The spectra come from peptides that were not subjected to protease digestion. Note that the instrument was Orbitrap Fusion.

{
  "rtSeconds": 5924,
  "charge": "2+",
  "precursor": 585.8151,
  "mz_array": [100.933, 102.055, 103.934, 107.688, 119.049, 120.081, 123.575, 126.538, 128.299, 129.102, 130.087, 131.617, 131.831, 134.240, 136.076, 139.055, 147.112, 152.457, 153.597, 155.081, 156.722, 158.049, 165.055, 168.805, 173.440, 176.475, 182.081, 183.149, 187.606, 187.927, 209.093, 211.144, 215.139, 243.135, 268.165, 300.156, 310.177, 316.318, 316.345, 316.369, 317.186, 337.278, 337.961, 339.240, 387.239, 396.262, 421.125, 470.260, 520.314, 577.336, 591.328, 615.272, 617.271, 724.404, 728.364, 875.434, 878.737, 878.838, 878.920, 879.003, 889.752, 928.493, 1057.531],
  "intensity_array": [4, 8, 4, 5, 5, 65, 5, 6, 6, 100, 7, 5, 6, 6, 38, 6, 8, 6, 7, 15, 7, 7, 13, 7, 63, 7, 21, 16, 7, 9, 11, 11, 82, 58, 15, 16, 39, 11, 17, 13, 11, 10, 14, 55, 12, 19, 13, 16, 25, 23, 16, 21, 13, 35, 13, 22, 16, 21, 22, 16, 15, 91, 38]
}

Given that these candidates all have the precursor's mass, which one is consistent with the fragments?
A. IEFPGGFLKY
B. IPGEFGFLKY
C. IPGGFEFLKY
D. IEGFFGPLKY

Option D, IEGFFGPLKY. The b and y ion matches total 5 for A, 5 for B, 5 for C and 9 for D.

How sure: confident
Ions assigned:
mz,ion
182.081,y1 +Y
310.177,y2 +K
520.314,y4 +PL
577.336,y5 +G
724.404,y6 +F
928.493,y8 +GF
1057.531,y9 +E
243.135,b2 +IE
300.156,b3 +G
215.139,a2
155.081,int GP
183.149,int PL-CO
211.144,int PL
268.165,int GPL
339.240,int PLK
396.262,int GPLK
102.055,immonium E
120.081,immonium F
136.076,immonium Y